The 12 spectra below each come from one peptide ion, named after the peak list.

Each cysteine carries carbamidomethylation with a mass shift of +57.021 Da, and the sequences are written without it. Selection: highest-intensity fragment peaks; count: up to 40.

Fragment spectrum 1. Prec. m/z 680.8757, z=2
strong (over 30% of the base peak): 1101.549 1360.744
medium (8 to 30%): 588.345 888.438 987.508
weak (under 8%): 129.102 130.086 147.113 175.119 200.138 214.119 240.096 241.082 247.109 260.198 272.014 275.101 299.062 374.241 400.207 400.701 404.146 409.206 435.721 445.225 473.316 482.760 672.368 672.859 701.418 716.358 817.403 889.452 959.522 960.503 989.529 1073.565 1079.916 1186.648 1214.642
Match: RDTTLETAVNIK
Reliability: almost certain, 99%
PTMs: none
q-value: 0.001
Fragment assignments:
1360.744	prec
1101.549	b10
987.508	b9
888.438	b8
147.113	y1
1186.648	y11-H2O
817.403	b7
260.198	y2
374.241	y3
959.522	a9
473.316	y4
716.358	b6
129.102	y1-H2O
672.368	prec-NH3²⁺
435.721	b8-H2O²⁺
1073.565	a10
1214.642	b11
130.086	y1-NH3
409.206	b7²⁺
400.207	b7-H2O²⁺
214.119	int. VN

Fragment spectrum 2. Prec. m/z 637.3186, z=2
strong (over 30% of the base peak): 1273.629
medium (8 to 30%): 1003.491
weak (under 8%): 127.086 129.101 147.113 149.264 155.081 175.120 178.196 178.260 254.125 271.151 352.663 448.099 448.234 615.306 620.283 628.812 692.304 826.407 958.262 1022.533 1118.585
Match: NRPTLEDICR
Reliability: highly likely, 90%
PTMs: only the fixed ones
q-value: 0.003
Fragment assignments:
1273.629	prec
1003.491	y8
826.407	b7
448.234	y3
254.125	b2-NH3
628.812	prec-NH3²⁺
692.304	y5
271.151	b2
175.120	y1

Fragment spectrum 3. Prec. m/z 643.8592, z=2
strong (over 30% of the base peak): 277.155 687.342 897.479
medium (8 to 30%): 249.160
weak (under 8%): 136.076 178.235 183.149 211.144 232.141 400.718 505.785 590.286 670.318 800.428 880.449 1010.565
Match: IYIPLPTQEGR
Reliability: almost certain, 99%
PTMs: none
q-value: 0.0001
Fragment assignments:
897.479	y8
687.342	y6
277.155	b2
249.160	a2
1010.565	y9
183.149	int. IP-CO
211.144	int. IP
136.076	imm(Y)
800.428	y7
505.785	y9²⁺
880.449	y8-NH3
590.286	y5
232.141	y2
400.718	y7²⁺
670.318	y6-NH3

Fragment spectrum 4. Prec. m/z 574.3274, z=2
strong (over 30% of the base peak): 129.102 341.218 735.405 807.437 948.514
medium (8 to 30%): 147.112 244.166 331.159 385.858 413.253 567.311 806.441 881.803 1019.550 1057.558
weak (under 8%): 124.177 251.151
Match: KAAAAPAPEPPK
Reliability: almost certain, 99%
PTMs: none
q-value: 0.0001
Fragment assignments:
341.218	y3
735.405	y7
807.437	b9
129.102	y1-H2O
948.514	y10
1019.550	y11
244.166	y2
806.441	y8
567.311	y5
413.253	b5
147.112	y1

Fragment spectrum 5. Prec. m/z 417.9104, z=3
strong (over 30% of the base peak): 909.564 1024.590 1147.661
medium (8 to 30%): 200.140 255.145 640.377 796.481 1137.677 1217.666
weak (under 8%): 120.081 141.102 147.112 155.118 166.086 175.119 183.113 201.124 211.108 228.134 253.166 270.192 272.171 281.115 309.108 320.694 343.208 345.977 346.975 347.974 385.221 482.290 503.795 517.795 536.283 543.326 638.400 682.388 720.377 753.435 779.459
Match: NLDIRPSLAPR
Reliability: almost certain, 99%
PTMs: none
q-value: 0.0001
Fragment assignments:
909.564	y8
1024.590	y9
640.377	y6
200.140	a2
796.481	y7
1137.677	y10
255.145	y2-NH3
343.208	y3
183.113	int. SL-H2O
175.119	y1
272.171	y2
201.124	int. SL
543.326	y5
320.694	y6²⁺
385.221	int. DIR
779.459	y7-NH3
270.192	int. IR
228.134	b2
503.795	y9-H2O²⁺
211.108	b2-NH3

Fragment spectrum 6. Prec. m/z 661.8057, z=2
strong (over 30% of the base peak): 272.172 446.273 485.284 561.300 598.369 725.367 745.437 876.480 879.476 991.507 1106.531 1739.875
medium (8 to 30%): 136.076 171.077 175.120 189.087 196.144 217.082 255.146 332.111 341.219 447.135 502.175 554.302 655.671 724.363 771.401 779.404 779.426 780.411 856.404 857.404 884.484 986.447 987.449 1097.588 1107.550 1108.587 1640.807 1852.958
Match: TDDDMFINVPR
Reliability: almost certain, 99%
PTMs: none
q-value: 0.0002
Fragment assignments:
745.437	y6
598.369	y5
876.480	y7
485.284	y4
1106.531	y9
272.172	y2
991.507	y8
217.082	b2
447.135	b4
189.087	a2
175.120	y1
332.111	b3
255.146	y2-NH3

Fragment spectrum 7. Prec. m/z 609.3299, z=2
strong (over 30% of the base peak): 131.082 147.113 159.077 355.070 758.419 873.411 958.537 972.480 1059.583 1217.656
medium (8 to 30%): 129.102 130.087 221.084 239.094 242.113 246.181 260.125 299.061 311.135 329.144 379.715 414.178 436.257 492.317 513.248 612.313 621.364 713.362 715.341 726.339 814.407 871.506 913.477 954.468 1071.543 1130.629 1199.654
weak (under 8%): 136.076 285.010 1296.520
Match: SATSIHEFVVK
Reliability: almost certain, 99%
PTMs: none
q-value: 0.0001
Fragment assignments:
1059.583	y9
758.419	y6
1217.656	prec
958.537	y8
972.480	b9
873.411	b8
147.113	y1
131.082	a2
159.077	b2
246.181	y2
871.506	y7
621.364	y5
379.715	y6²⁺
329.144	b4-H2O
1071.543	b10
129.102	y1-H2O
130.087	y1-NH3
260.125	b3
726.339	b7
492.317	y4
513.248	int. HEFV
954.468	b9-H2O
242.113	b3-H2O
436.257	y7²⁺
1130.629	y10
414.178	int. HEF

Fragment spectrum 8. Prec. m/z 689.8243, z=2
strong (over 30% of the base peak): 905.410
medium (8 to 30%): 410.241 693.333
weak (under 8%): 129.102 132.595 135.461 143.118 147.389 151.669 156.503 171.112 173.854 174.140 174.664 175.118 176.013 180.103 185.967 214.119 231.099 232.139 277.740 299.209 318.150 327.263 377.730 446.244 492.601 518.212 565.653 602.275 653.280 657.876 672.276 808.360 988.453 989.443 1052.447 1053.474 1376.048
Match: GVGLM[Oxidation]PDANFEGR
Reliability: almost certain, 99%
PTMs: oxidation on M5
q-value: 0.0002
Fragment assignments:
905.410	y8
693.333	y6
410.241	b5-CH4SO
988.453	y9-CH4SO
1052.447	y9
214.119	b3
808.360	y7
129.102	a2
318.150	int. GLM[Oxidation]
518.212	y9-NH3²⁺
171.112	int. GL
232.139	y2
175.118	y1
143.118	int. GL-CO

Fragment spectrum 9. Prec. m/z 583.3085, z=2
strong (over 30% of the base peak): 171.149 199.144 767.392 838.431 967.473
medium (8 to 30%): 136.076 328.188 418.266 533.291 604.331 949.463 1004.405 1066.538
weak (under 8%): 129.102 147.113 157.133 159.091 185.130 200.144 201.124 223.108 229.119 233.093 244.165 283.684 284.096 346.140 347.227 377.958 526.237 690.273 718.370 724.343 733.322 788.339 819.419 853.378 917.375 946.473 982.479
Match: VVEAYADASIK
Reliability: almost certain, 99%
PTMs: none
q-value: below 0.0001
Fragment assignments:
967.473	y9
171.149	a2
838.431	y8
199.144	b2
767.392	y7
136.076	imm(Y)
604.331	y6
1066.538	y10
328.188	b3
533.291	y5
949.463	y9-H2O
418.266	y4
347.227	y3
229.119	int. VE
201.124	int. SI
129.102	y1-H2O
147.113	y1

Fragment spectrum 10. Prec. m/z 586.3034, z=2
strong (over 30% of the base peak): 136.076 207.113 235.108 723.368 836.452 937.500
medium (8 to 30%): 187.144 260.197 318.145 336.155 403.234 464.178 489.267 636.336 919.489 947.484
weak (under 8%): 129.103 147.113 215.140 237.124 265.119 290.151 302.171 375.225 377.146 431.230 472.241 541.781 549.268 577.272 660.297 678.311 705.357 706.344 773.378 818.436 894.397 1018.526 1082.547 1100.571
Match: AYTLSFNDLK
Reliability: almost certain, 99%
PTMs: none
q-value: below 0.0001
Fragment assignments:
723.368	y6
937.500	y8
207.113	a2
836.452	y7
136.076	imm(Y)
235.108	b2
636.336	y5
318.145	b3-H2O
336.155	b3
260.197	y2
187.144	int. TL-CO
919.489	y8-H2O
464.178	int. SFND
489.267	y4
375.225	y3
147.113	y1
377.146	int. FND
541.781	y9-H2O²⁺
431.230	b4-H2O
215.140	int. TL
265.119	int. YT
129.103	y1-H2O
818.436	y7-H2O
706.344	y6-NH3
894.397	b8-H2O
302.171	int. TLS
237.124	int. YT-CO
472.241	y4-NH3
705.357	y6-H2O
1082.547	y9-H2O
1100.571	y9

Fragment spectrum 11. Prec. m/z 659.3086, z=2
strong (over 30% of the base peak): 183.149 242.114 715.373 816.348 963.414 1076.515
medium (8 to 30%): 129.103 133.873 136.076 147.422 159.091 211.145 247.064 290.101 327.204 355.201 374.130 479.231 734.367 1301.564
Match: SGPLFSSYCATK
Reliability: highly likely, 90%
PTMs: only the fixed ones
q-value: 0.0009
Fragment assignments:
816.348	y7
963.414	y8
183.149	int. PL-CO
1076.515	y9
242.114	b3
211.145	int. PL
327.204	a4
479.231	y4
136.076	imm(Y)
355.201	b4
129.103	y1-H2O

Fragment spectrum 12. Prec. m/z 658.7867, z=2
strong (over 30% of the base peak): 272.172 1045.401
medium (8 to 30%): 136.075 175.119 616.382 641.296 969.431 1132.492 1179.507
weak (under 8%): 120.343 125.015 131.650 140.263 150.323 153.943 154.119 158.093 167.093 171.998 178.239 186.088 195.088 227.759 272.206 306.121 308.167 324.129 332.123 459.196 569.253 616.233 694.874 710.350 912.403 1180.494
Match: HGEYEWQDPR
Reliability: almost certain, 99%
PTMs: none
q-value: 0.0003
Fragment assignments:
272.172	y2
1045.401	b8
175.119	y1
1179.507	y9
136.075	imm(Y)
195.088	b2
324.129	b3
158.093	y1-NH3
616.233	b5
306.121	b3-H2O
167.093	a2

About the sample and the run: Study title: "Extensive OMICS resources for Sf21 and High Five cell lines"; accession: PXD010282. Organisms in this study: Spodoptera frugiperda and Trichoplusia ni. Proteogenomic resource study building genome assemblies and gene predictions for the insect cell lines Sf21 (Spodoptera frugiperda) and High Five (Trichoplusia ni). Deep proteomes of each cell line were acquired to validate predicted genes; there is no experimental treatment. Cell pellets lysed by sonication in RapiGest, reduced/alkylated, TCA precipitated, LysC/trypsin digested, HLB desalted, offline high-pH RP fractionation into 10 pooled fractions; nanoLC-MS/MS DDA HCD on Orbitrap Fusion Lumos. The digestion used trypsin. Charge deconvolution was applied to those fragments whose charge was readable.